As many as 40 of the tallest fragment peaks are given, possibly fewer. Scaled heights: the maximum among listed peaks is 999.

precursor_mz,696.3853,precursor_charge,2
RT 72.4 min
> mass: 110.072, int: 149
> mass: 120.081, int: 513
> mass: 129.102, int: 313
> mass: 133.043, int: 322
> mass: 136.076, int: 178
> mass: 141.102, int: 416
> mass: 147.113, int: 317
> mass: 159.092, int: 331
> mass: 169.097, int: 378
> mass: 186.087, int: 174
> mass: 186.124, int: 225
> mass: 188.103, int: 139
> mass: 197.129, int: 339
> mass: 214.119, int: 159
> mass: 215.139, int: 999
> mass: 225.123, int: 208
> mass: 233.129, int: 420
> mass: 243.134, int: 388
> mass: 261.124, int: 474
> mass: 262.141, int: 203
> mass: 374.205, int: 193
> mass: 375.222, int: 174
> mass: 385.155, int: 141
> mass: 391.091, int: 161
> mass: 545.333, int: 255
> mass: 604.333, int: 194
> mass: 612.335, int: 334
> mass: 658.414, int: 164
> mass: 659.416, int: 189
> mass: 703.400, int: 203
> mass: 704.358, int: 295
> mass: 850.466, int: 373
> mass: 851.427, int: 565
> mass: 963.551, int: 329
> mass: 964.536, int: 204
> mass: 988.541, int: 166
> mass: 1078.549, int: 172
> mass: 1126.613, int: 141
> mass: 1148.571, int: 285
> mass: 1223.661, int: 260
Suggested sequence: PAPYLFVSLEQK (very strong, 99%)
Modified residues: none | Error: +4.6 ppm | Explained intensity: 38% | Species: Psylliodes chrysocephalus | Observed mass: 1390.756 Da
Fragment assignments:
- 147.113: y1
- 604.333: y5
- 703.400: y6
- 850.466: y7
- 963.551: y8
- 1126.613: y9
- 1223.661: y10
- 612.335: y10²⁺
- 169.097: b2
- 988.541: b9
- 129.102: y1-H2O
- 141.102: a2
- 374.205: PYL internal
- 120.081: immonium F
- 136.076: immonium Y

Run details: Source species: Psylliodes chrysocephalus. Experimental condition: material: whole body, adult females (pool of 4). Protein digestion was performed with trypsin. The spectra come from Q Exactive, and fragmentation was by HCD.